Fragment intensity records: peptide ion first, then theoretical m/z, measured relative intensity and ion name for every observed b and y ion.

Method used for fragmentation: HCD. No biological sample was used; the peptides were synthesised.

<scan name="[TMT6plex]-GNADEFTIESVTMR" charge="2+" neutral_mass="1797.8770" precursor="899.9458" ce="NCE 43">
<mass_to_charge>175.1190 287.1917 306.1594 401.2346 407.2071 472.2717 506.2755 587.2986 593.3076 716.3412 722.3502 835.4342 863.4097 936.4819 964.4573 1083.5503 1206.5840 1212.5929 1327.6199 1398.6570</mass_to_charge>
<h>74 33 16 40 11 22 10 100 59 78 10 33 46 18 44 16 10 21 7 9</h>
<label>"y_1" "b_1" "y_2" "b_2" "y_3" "b_3" "y_4" "b_4" "y_5" "b_5" "y_6" "y_7" "b_6" "y_8" "b_7" "y_9" "b_9" "y_10" "y_11" "y_12"</label>
</scan>

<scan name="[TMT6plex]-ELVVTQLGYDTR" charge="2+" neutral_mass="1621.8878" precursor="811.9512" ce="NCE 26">
<mass_to_charge>175.1190 276.1666 359.2128 391.1936 472.2969 571.3653 611.2784 670.4337 724.3624 771.4814 852.4210 899.5400 953.4687 1012.6240 1052.5371 1069.6455 1151.6055 1232.7089 1264.6896 1347.7357 1448.7834</mass_to_charge>
<h>6 100 16 2 15 22 5 19 4 7 4 9 12 11 15 5 9 3 12 55 4</h>
<label>"y_1" "y_2" "b_1" "y_3" "b_2" "b_3" "y_5" "b_4" "y_6" "b_5" "y_7" "b_6" "y_8" "b_7" "y_9" "b_8" "y_10" "b_9" "y_11" "b_10" "b_11"</label>
</scan>

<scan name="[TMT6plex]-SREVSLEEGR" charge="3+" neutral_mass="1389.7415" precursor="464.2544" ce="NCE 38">
<mass_to_charge>175.1190 232.1404 237.1553 301.6766 317.2022 351.2108 361.1830 394.7268 451.2689 473.3033 490.2256 515.7902 537.7805 580.3115 603.3097 608.8222 690.3417 788.4464 789.4101 901.5305 918.4527 1030.5730</mass_to_charge>
<h>28 100 30 25 5 6 45 25 25 1 57 80 1 55 32 31 53 3 13 2 8 3</h>
<label>"y_1" "y_2" "b_2++" "b_3++" "b_1" "b_4++" "y_3" "b_5++" "b_6++" "b_2" "y_4" "b_7++" "y_9++" "b_8++" "y_5" "b_9++" "y_6" "b_5" "y_7" "b_6" "y_8" "b_7"</label>
</scan>

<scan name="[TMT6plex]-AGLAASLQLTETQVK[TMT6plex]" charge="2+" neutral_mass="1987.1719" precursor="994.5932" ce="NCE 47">
<mass_to_charge>301.2073 358.2288 376.2757 471.3128 475.3441 542.3500 603.4027 613.3871 700.4191 704.4504 813.5032 833.4930 934.5406 941.5618 1054.6458</mass_to_charge>
<h>52 100 49 89 19 78 4 47 42 7 8 2 1 11 2</h>
<label>"b_1" "b_2" "y_1" "b_3" "y_2" "b_4" "y_3" "b_5" "b_6" "y_4" "b_7" "y_5" "y_6" "b_8" "b_9"</label>
</scan>

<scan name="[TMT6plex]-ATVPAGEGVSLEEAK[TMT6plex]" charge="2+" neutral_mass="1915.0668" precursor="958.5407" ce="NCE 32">
<mass_to_charge>301.2073 376.2757 402.2550 447.3128 501.3234 576.3555 598.3762 669.4133 705.3980 708.3826 726.4348 757.9168 818.4821 855.4774 905.5141 912.4988 1004.5825 1011.5672 1061.6040 1098.5992 1190.6466 1211.6833 1247.6681 1318.7052 1340.7260 1415.7579 1469.7686 1514.8263 1540.8057 1615.8740</mass_to_charge>
<h>18 17 55 21 100 15 2 9 11 15 4 3 7 11 20 4 3 9 17 4 4 3 11 5 6 94 6 6 4 7</h>
<label>"b_1" "y_1" "b_2" "y_2" "b_3" "y_3" "b_4" "b_5" "y_4" "y_12++" "b_6" "y_13++" "y_5" "b_7" "y_6" "b_8" "y_7" "b_9" "y_8" "b_10" "y_9" "b_11" "y_10" "y_11" "b_12" "y_12" "b_13" "y_13" "b_14" "y_14"</label>
</scan>

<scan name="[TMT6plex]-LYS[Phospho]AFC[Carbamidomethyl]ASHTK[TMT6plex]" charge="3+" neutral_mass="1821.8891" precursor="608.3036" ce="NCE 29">
<mass_to_charge>307.6948 343.2543 351.2108 376.2757 386.7294 466.7447 477.3234 506.3176 540.2789 614.3823 701.4144 744.3531 772.4515 891.4215 1051.4521 1122.4893</mass_to_charge>
<h>44 13 31 53 17 18 100 11 9 44 30 8 17 14 3 4</h>
<label>"y_3++" "b_1" "y_4++" "y_1" "y_5++" "y_6++" "y_2" "b_2" "y_7++" "y_3" "y_4" "b_4" "y_5" "b_5" "b_6" "b_7"</label>
</scan>

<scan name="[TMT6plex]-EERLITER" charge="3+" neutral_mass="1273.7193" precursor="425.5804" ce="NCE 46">
<mass_to_charge>175.1190 304.1616 322.6819 359.2128 379.2239 394.2429 405.2092 435.7660 458.7642 488.2554 518.2933 631.3774 644.3565</mass_to_charge>
<h>100 10 30 33 5 3 31 2 4 22 23 15 4</h>
<label>"y_1" "y_2" "b_3++" "b_1" "b_4++" "y_6++" "y_3" "b_5++" "y_7++" "b_2" "y_4" "y_5" "b_3"</label>
</scan>

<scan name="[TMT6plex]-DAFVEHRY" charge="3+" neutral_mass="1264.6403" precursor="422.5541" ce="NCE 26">
<mass_to_charge>182.0812 238.1242 302.6455 338.1823 345.1971 352.1797 416.2343 461.2325 475.2412 563.3027 604.2838 662.3711 703.3522 791.4137</mass_to_charge>
<h>4 11 4 11 7 6 51 1 53 100 70 22 19 7</h>
<label>"y_1" "y_3++" "y_4++" "y_2" "b_1" "y_5++" "b_2" "y_7++" "y_3" "b_3" "y_4" "b_4" "y_5" "b_5"</label>
</scan>

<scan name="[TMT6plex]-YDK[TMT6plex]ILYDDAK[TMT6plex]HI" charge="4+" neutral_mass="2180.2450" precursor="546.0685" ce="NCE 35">
<mass_to_charge>132.1019 269.1608 313.7130 349.2315 393.2336 406.7450 433.2628 464.2585 489.8049 508.2605 558.6712 626.4187 627.8785 638.3711 684.0574 685.3920 697.4558 742.9055 778.4241 812.4828 927.5097</mass_to_charge>
<h>10 24 4 13 1 15 10 1 18 6 1 3 6 100 7 26 1 29 6 1 2</h>
<label>"y_1" "y_2" "y_3++" "y_4++" "b_1" "y_5++" "b_3++" "y_6++" "b_4++" "b_2" "y_10+++" "y_3" "b_6++" "b_10+++" "b_11+++" "b_7++" "y_4" "b_8++" "b_9++" "y_5" "y_6"</label>
</scan>

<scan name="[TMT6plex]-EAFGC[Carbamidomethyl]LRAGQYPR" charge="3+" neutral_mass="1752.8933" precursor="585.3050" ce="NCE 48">
<mass_to_charge>175.1190 272.1717 359.2128 430.2499 435.2350 480.7723 532.2814 563.2936 567.8000 577.3184 589.2984 596.3107 620.3151 634.3398 660.3400 691.3522 698.3511 794.3704 907.4545</mass_to_charge>
<h>59 46 73 100 11 3 12 3 2 38 2 7 25 49 11 41 4 21 3</h>
<label>"y_1" "y_2" "b_1" "b_2" "y_3" "y_8++" "b_7++" "y_4" "b_8++" "b_3" "y_10++" "b_9++" "y_5" "b_4" "b_10++" "y_6" "y_12++" "b_5" "b_6"</label>
</scan>

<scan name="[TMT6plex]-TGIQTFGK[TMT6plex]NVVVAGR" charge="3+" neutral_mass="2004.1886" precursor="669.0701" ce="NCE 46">
<mass_to_charge>175.1190 232.1404 303.1775 331.2179 388.2393 402.2459 501.3144 564.8561 600.3828 629.3820 638.3904 646.3923 688.9142 703.4138 714.4257 730.4297 752.9435 802.4822 837.9963 877.4981 934.5195 1071.6836 1128.7051 1275.7734 1376.8212 1504.8798</mass_to_charge>
<h>72 20 28 37 86 31 100 6 24 56 7 15 5 42 17 28 15 4 2 13 11 1 8 7 5 3</h>
<label>"y_1" "y_2" "y_3" "b_1" "b_2" "y_4" "y_5" "y_9++" "y_6" "b_4" "y_10++" "b_8++" "y_11++" "b_9++" "y_7" "b_5" "y_12++" "b_11++" "y_14++" "b_6" "b_7" "y_8" "y_9" "y_10" "y_11" "y_12"</label>
</scan>

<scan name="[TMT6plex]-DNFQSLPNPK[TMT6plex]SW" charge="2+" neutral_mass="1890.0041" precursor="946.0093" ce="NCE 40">
<mass_to_charge>205.0972 345.1971 459.2401 606.3085 649.3871 734.3671 746.4398 800.4484 821.3991 843.9644 860.4828 934.4832 957.5355 1031.5359 1070.6196 1145.5789 1157.6516 1285.7102 1546.8215</mass_to_charge>
<h>3 100 43 31 8 54 99 12 75 4 9 39 68 2 7 15 7 2 2</h>
<label>"y_1" "b_1" "b_2" "b_3" "y_3" "b_4" "y_4" "b_10++" "b_5" "b_11++" "y_5" "b_6" "y_6" "b_7" "y_7" "b_8" "y_8" "y_9" "y_11"</label>
</scan>

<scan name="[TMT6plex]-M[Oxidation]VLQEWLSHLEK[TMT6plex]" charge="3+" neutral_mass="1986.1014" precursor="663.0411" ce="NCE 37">
<mass_to_charge>376.2757 377.2056 378.2343 421.7503 476.2740 478.2923 505.3183 571.3320 589.3581 618.4024 635.8533 685.3604 717.4167 755.4613 805.9588 842.4933 846.4592 955.5774 1032.5386 1141.6567 1145.6227 1232.6547 1270.6993</mass_to_charge>
<h>41 6 45 23 11 6 97 7 16 100 1 3 15 38 2 55 45 13 13 5 6 7 2</h>
<label>"y_1" "b_1" "y_4++" "y_5++" "b_2" "y_6++" "y_2" "y_7++" "b_3" "y_3" "y_8++" "b_9++" "b_4" "y_4" "y_11++" "y_5" "b_5" "y_6" "b_6" "y_7" "b_7" "b_8" "y_8"</label>
</scan>

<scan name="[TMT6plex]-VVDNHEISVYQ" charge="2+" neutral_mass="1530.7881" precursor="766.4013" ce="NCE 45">
<mass_to_charge>147.0764 310.1397 329.2386 397.7216 428.3070 438.2165 462.2429 543.3340 657.3769 794.4358 923.4784</mass_to_charge>
<h>14 6 21 35 11 1 21 64 100 5 2</h>
<label>"y_1" "y_2" "b_1" "b_5++" "b_2" "y_7++" "b_6++" "b_3" "b_4" "b_5" "b_6"</label>
</scan>